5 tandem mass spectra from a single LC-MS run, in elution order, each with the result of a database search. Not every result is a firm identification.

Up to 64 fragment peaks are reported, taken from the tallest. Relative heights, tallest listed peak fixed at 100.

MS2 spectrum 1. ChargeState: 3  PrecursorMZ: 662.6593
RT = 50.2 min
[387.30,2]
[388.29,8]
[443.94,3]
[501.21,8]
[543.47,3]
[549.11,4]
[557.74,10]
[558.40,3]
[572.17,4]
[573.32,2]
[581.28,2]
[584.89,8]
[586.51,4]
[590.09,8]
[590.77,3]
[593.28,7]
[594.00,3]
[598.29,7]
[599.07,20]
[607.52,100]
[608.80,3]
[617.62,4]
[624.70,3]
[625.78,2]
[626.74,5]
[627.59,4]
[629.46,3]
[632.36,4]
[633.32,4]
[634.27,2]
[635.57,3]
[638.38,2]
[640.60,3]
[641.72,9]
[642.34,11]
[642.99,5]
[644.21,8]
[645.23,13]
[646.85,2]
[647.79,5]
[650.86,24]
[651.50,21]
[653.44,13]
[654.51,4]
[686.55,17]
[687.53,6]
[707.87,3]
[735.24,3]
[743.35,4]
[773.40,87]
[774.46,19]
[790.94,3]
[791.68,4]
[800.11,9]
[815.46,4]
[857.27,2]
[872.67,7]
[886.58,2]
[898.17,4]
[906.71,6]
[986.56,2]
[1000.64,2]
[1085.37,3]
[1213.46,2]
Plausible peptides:
  KEDAQDQANNVSGQINVR | confident
Theoretical neutral mass: 1984.9562 Da
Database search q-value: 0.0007
Annotated peaks:
ion	m/z
y3	388.29
y4 or b9 2+	501.21
b10 2+	557.74
y11 2+	586.51
b11 2+	607.52
y5	629.46
y12-H2O 2+ or b12-H2O 2+	641.72
y6	686.55
y7	773.40
y7 iso1	774.46
b15 2+	800.11
b7	815.46
y8	872.67
b8	886.58
b17 2+	906.71
y9	986.56
b9	1000.64

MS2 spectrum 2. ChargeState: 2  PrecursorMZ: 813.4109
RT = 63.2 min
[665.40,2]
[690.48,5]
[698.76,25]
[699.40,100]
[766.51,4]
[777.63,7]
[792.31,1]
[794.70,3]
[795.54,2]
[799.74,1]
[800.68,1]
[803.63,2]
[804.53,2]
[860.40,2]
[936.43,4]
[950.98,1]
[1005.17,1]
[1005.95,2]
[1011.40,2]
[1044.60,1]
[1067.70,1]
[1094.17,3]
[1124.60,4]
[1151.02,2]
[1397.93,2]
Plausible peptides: no reliable match

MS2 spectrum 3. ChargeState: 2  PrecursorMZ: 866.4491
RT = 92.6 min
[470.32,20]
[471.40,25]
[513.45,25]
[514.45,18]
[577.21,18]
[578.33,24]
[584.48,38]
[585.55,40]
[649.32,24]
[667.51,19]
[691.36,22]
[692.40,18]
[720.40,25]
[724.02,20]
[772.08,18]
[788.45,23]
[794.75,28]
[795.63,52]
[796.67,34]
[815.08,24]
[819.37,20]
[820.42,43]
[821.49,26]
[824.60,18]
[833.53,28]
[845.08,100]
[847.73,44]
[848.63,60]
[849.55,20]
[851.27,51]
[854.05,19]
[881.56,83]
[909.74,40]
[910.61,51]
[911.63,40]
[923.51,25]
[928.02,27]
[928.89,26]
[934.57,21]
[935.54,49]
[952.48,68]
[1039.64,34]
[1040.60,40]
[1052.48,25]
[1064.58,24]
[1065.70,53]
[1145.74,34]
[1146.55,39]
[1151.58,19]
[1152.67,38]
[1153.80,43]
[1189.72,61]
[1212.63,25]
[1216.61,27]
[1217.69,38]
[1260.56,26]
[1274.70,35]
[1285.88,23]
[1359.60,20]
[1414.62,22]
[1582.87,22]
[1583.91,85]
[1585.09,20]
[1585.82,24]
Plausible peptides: unidentified

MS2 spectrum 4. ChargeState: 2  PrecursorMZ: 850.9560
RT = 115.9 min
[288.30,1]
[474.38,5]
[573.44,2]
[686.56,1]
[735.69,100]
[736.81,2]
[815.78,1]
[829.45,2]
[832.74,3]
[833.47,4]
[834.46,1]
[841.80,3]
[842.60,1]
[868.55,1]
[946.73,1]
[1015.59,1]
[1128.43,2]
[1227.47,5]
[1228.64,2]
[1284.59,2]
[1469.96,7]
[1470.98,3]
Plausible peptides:
  AC[+57.0215]PPSELLFLVGEIR | confident
Theoretical neutral mass: 1699.8967 Da
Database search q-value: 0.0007
Annotated peaks:
ion	m/z
y2	288.30
y4	474.38
y5	573.44
y6	686.56
y13 2+	735.69
y7	833.47
y7 iso1	834.46
b8	868.55
b9	1015.59
y13	1469.96
y13 iso1	1470.98

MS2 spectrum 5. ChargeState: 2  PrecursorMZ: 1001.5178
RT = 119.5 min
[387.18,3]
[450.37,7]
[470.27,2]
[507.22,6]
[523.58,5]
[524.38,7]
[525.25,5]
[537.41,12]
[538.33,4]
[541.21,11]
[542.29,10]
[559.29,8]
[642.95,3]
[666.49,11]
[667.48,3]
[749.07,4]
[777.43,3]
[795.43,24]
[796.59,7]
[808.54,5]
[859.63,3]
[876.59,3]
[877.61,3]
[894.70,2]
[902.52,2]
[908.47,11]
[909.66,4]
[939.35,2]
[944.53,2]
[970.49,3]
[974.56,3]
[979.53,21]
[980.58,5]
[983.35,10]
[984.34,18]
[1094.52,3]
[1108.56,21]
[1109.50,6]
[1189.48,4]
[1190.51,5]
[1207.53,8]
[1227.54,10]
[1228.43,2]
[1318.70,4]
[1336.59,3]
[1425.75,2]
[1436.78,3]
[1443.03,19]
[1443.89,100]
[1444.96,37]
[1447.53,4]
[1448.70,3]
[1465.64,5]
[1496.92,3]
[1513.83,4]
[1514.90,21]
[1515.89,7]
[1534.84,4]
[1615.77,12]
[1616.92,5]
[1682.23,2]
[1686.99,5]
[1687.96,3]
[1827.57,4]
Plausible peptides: not identified

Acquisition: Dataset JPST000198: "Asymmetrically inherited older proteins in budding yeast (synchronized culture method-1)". The sample originates from Saccharomyces cerevisiae. Alpha-factor G1 arrest, one synchronized cycle with stable isotope amino acid pulse labelling of new proteins, separation of mother and daughter cells, protein fractionation into up to 24 fractions, LC-MS/MS on LTQ Orbitrap. The sample: material: daughter cells; treatment: alpha-factor synchronization; time: one cell cycle after G1 release; fraction: fraction 4. Proteins were subjected to digestion with trypsin. The measurements were made on LTQ Orbitrap. Fragment tolerance: 0.5 m/z.